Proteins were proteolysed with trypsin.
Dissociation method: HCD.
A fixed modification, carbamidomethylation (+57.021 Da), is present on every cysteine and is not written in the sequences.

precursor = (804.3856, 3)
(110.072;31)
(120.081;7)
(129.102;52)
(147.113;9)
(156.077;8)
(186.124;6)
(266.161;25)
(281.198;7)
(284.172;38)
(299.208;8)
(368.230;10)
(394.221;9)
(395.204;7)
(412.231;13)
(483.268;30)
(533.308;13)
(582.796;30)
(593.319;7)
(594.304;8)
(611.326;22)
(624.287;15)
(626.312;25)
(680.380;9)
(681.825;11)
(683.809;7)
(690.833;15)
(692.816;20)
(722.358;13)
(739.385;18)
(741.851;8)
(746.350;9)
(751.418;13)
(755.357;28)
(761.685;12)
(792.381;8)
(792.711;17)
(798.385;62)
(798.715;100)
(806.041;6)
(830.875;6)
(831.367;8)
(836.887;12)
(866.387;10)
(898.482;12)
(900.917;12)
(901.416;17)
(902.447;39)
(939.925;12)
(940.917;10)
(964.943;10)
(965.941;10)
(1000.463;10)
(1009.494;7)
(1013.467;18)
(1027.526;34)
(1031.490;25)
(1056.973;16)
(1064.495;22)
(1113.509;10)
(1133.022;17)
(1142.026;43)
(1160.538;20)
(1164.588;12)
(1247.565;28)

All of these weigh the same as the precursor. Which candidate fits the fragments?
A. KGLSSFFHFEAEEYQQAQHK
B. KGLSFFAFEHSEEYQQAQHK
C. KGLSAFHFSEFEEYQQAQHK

Choice B, KGLSFFAFEHSEEYQQAQHK. Counting the matched b and y ions gives 24 for A, 37 for B and 24 for C.

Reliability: high
Interpreted peaks:
precursor-NH3+++: 798.715
precursor-H2O+++: 798.385
y_1-H2O+: 129.102
y_19++: 1142.026
y_7+: 902.447
y_2+: 284.172
b_9+: 1027.526
immonium H: 110.072
y_4+: 483.268
b_10++: 582.796
y_10+: 1247.565
b_13++: 755.357
y_2-H2O+: 266.161
b_11++: 626.312
y_8+: 1031.490
b_18++: 1064.495
y_5+: 611.326
y_9+: 1160.538
y_11++: 692.816
y_16++: 1013.467
y_6+: 739.385
b_15++ isotope: 901.416
b_19++: 1133.022
y_17++: 1056.973
y_10++: 624.287
b_12++: 690.833
b_5+: 533.308
b_7+: 751.418
y_6-NH3+: 722.358
y_3+: 412.231
b_15++: 900.917
y_19+++: 761.685
b_14++: 836.887
b_10+: 1164.588
y_15++: 939.925
b_8+: 898.482
b_12-H2O++: 681.825
b_17++: 1000.463
y_18++: 1113.509
y_14++: 866.387
b_16++: 964.943
b_4-H2O+: 368.230
y_1+: 147.113
y_3-H2O+: 394.221
b_13-H2O++: 746.350
b_6+: 680.380
y_5-NH3+: 594.304
b_3+: 299.208
immonium F: 120.081
y_11-H2O++: 683.809
y_3-NH3+: 395.204
b_3-H2O+: 281.198
b_2+: 186.124
y_13++: 830.875